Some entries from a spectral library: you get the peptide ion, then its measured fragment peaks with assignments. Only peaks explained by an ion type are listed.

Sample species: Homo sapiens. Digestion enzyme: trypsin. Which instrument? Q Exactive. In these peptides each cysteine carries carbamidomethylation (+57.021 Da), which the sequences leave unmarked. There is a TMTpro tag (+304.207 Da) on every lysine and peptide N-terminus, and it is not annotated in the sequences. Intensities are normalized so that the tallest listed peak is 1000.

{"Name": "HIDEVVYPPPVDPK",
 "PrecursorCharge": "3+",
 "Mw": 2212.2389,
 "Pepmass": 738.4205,
 "peakList": {"312.154": [68, "int. PVD"], "442.272": [128, "b1+"], "451.320": [126, "y1+"], "506.259": [192, "int. PPPVD"], "548.372": [1000, "y2+"], "663.402": [99, "y3+"], "670.383": [81, "b3+"], "799.424": [196, "b4+"], "859.518": [112, "y5+"], "898.494": [261, "b5+"], "956.572": [379, "y6+"], "997.561": [693, "b6+"], "1053.623": [345, "y7+"], "1160.622": [631, "b7+"]}}
Est. probability: 99%